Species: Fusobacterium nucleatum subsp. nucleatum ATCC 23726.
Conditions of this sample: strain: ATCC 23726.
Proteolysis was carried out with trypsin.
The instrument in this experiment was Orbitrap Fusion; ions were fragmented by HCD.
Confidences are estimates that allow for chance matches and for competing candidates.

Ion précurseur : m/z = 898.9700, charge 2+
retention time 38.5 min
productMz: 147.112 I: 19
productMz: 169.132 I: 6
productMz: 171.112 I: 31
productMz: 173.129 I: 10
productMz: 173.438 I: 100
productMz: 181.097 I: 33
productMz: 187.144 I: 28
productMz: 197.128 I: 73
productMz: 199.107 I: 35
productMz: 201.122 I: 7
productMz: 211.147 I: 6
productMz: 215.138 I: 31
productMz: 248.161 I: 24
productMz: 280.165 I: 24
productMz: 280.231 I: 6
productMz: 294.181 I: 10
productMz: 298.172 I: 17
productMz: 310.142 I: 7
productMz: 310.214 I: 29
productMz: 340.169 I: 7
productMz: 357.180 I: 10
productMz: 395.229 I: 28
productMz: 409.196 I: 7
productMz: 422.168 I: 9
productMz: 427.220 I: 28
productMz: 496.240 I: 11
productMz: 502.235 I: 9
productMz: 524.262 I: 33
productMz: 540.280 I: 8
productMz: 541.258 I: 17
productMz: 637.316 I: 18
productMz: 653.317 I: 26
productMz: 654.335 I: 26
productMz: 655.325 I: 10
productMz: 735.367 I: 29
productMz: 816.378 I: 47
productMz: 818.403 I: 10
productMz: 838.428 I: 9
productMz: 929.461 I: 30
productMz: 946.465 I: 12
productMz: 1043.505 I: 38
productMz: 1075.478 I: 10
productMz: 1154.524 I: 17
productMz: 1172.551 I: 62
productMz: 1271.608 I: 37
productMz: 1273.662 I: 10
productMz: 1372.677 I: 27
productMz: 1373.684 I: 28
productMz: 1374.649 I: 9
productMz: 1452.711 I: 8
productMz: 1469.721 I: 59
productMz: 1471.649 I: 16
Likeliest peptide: LTLPTVENLYEEFTK (0.99)
Elemental formula: C83H129N17O27 | Calculated mass: 1795.9244 Da | Source protein: Fructose-bisphosphate aldolase class 1 (fda, Q8RGH3) | Residues: 214-228
Fragment annotation:
147.112  y(1)
171.112  internal PT-CO
173.129  internal TV-CO
181.097  internal PT-H2O
187.144  a(2)
197.128  b(2)-H2O
199.107  internal PT
201.122  internal TV
215.138  b(2)
248.161  y(2)
310.214  b(3)-H2O
357.180  internal ENL
395.229  y(3)
427.220  internal PTVE
524.262  y(4)
541.258  internal PTVEN
653.317  y(5)
735.367  y(12)^2
816.378  y(6)
929.461  y(7)
1043.505  y(8)
1154.524  y(9)-H2O
1172.551  y(9)
1271.608  y(10)
1273.662  b(11)
1372.677  y(11)
1373.684  y(11) 13C
1452.711  y(12)-NH3
1469.721  y(12)